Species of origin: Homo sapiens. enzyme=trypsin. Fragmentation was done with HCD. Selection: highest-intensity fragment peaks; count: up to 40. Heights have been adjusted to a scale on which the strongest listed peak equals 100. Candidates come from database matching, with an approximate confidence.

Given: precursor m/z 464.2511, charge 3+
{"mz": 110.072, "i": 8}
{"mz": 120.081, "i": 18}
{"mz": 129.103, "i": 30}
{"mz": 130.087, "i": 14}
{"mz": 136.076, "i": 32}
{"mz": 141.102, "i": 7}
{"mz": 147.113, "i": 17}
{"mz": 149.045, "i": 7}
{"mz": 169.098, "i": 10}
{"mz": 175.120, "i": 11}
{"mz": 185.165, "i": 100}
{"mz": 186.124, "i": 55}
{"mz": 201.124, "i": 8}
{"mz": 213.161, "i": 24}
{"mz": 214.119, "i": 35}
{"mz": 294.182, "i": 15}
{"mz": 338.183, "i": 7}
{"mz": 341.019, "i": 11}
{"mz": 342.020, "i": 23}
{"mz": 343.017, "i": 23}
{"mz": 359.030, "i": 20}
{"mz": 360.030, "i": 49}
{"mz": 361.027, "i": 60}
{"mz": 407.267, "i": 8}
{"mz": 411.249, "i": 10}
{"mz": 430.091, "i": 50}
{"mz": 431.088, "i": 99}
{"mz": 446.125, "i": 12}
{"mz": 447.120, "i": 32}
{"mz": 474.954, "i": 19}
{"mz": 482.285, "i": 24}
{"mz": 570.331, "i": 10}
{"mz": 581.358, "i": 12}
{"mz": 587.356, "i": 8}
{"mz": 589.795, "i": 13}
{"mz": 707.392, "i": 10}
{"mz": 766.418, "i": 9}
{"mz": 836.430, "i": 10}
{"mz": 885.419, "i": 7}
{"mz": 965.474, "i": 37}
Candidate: IVNVEEHYIFK (99%)
PTMs: none; Calculated mass: 1389.7293 Da; Mass error: +1.6 ppm; Protein match: Tectonic-2 (TCTN2, Q96GX1); Residues whose order the peaks leave open: I1-V2, N3-V4
Peak identities:
110.072,Imm-H
120.081,Imm-F
129.103,y1-H2O
130.087,y1-NH3
136.076,Imm-Y
147.113,y1
185.165,a2
213.161,b2
294.182,y2
407.267,y3
570.331,y4
589.795,y9²⁺
707.392,y5
836.430,y6
965.474,y7